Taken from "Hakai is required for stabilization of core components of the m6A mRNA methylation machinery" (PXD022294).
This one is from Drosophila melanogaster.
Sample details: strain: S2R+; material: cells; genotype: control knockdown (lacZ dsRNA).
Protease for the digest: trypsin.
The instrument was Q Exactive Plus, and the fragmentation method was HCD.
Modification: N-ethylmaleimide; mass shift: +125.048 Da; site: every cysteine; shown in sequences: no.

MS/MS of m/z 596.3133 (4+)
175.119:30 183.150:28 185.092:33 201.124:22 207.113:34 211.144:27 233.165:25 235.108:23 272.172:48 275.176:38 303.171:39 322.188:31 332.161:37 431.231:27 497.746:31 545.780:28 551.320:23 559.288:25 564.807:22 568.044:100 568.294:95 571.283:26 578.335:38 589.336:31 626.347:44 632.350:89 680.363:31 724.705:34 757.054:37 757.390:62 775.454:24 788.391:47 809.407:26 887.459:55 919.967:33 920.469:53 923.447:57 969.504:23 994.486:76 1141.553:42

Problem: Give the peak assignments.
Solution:
183.150 a2
211.144 b2
332.161 int(PSF)
431.231 int(PSFV)
497.746 y8^2+
551.320 y4
559.288 int(PSFVGA)
564.807 b12^2+
568.044 y21^4+
568.294 y21^4+ isotope
571.283 y9^2+
680.363 y5
724.705 y20^3+
757.054 y21^3+
757.390 y21^3+ isotope
809.407 y6
919.967 y17^2+
920.469 y17^2+ isotope
923.447 y7
969.504 y18^2+
994.486 y8
1141.553 y9

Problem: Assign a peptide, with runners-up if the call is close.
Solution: IPSFVGADKAAALFANEEEFKK
Assignment confidence: firm, 99%
Other candidates: none found